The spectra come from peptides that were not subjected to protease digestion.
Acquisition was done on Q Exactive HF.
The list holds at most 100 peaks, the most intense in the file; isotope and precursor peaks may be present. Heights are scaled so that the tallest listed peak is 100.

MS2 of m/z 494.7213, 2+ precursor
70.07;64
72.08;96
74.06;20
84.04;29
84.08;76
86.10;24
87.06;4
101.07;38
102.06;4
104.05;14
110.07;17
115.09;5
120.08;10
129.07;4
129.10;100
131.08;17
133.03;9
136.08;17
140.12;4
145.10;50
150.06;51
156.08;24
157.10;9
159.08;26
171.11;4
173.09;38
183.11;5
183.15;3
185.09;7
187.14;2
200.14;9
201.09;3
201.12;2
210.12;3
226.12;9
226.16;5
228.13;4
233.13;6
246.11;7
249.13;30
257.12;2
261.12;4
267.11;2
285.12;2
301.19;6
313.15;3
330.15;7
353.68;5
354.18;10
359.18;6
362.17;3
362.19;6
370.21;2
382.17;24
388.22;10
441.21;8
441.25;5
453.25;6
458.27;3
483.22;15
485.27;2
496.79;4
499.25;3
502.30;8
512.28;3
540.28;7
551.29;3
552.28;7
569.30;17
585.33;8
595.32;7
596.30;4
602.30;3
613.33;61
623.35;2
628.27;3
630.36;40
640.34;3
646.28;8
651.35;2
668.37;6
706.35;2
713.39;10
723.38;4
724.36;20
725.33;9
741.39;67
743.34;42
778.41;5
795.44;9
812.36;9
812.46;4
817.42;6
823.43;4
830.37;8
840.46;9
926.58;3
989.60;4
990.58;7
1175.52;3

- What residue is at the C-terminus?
  H, that is, histidine.

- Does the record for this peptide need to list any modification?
  No modification to report.

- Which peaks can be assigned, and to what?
  156.08 -> y1+ | 285.12 -> y2+ | 382.17 -> y3+ | 483.22 -> y4+ | 646.28 -> y5+ | 743.34 -> y6+ | 830.37 -> y7+ | 159.08 -> b2+ | 246.11 -> b3+ | 267.11 -> y2-H2O+ | 628.27 -> y5-H2O+ | 725.33 -> y6-H2O+ | 812.36 -> y7-H2O+ | 131.08 -> a2+ | 362.17 -> PYT internal | 70.07 -> immonium P | 74.06 -> immonium T | 84.04 -> immonium E-H2O | 102.06 -> immonium E | 110.07 -> immonium H | 136.08 -> immonium Y

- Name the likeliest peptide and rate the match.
  SASPYTPEH
Probability: 0.99
Likely interfering peptide: TAKSPQQVM/2 at m/z 495.26, with 150.06 -> y1+ | 173.09 -> b2+ | 249.13 -> y2+ | 301.19 -> b3+ | 388.22 -> b4+ | 485.27 -> b5+ | 602.30 -> y5+ | 613.33 -> b6+ | 741.39 -> b7+ | 817.42 -> y7+ | 840.46 -> b8+